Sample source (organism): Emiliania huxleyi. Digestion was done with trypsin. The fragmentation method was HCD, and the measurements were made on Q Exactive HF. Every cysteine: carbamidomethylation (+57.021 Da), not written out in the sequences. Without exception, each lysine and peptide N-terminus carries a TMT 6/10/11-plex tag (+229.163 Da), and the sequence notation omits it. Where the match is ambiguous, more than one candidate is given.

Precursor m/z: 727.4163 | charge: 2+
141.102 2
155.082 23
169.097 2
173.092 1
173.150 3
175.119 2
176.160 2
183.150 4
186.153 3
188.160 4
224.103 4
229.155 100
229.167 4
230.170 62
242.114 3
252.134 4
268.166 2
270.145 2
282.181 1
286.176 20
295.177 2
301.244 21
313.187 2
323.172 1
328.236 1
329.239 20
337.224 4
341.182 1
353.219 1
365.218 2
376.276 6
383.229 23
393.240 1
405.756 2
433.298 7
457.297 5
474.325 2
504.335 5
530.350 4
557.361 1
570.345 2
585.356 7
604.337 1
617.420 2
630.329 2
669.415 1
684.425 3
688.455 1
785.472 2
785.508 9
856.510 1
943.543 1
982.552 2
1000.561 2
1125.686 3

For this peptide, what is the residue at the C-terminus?
L/I (leucine or isoleucine).

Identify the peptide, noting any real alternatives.
- VQQVTASGAPGPL: 99%

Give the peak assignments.
ion	m/z
y2 +PL	229.155
y3 +G	286.176
y4 +P	383.229
b1 +V	329.239
b2 +Q	457.297
b3 +Q	585.356
b4 +V	684.425
b5 +T	785.472
b6 +A	856.510
b7 +S	943.543
b8 +G	1000.561
y3-18	268.166
y4-18	365.218
b8-18	982.552
a1	301.244
a3	557.361
int. AP-28	141.102
int. PG	155.082
int. AP	169.097
int. TA	173.092
int. PGP	252.134
int. APGP	323.172
whole tag	230.170